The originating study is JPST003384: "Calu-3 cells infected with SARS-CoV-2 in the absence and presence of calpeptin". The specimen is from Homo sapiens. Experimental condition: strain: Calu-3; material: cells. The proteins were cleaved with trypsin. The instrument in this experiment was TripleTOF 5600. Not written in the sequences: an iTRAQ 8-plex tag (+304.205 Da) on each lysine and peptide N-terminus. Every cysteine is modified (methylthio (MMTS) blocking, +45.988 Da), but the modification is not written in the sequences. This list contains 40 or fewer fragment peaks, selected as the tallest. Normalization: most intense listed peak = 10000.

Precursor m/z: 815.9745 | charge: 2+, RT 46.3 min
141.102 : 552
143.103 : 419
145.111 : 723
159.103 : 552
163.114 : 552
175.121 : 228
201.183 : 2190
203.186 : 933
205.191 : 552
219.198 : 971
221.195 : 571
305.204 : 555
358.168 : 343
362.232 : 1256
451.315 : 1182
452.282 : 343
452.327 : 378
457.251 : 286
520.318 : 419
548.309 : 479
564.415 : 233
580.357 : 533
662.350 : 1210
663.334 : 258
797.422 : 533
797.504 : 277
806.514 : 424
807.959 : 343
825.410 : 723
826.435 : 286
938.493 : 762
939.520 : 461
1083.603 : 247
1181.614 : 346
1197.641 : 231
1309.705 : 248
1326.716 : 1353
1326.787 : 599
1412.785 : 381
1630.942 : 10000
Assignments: 362.232 b1; 662.350 b3; 451.315 y1; 938.493 b5; 825.410 b4; 580.357 y2; 797.422 a4; 548.309 b2; 806.514 y4; 520.318 a2
Leading candidate: GWNYILEK (confidence 0.99)
Precursor mass error: +0.3 ppm; Intensity explained: 23%; Bonds covered: 7 of 7